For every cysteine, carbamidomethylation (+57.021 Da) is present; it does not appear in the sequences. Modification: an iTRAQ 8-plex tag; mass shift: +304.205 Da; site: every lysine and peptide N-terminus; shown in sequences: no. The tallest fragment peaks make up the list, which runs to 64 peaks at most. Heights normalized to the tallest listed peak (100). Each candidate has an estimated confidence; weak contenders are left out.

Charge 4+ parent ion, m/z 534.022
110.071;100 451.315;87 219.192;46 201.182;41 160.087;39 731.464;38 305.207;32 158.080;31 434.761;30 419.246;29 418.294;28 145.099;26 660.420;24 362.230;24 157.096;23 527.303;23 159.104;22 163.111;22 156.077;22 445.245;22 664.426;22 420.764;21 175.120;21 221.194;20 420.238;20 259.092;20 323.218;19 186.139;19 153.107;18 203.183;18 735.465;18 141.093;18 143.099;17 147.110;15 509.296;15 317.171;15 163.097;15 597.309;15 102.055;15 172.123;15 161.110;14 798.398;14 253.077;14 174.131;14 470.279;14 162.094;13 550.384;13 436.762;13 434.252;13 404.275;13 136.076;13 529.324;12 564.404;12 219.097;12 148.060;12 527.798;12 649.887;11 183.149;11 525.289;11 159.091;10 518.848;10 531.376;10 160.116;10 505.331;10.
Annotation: 102.055: imm(E); 110.071: imm(H); 175.120: y1; 362.230: b1; 419.246: y3; 509.296: b2; 597.309: y10^2; 798.398: y6
Matches:
- GFTENSPAQVHNQFPR (probable)
Formula: C87[13C]7H141N28[15N]O28; Intensity explained: 17%; Backbone bonds with an ion: 6 of 15; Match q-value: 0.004; Taxon: Penaeus vannamei; Precursor neutral mass: 2132.059 Da

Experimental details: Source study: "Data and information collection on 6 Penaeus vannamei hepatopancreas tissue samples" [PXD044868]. Derived from Penaeus vannamei. Conditions of this sample: material: hepatopancreas; treatment: white spot syndrome virus infection; time: 12 h post infection. Enzymatic digestion was performed using trypsin. The instrument was Q Exactive HF.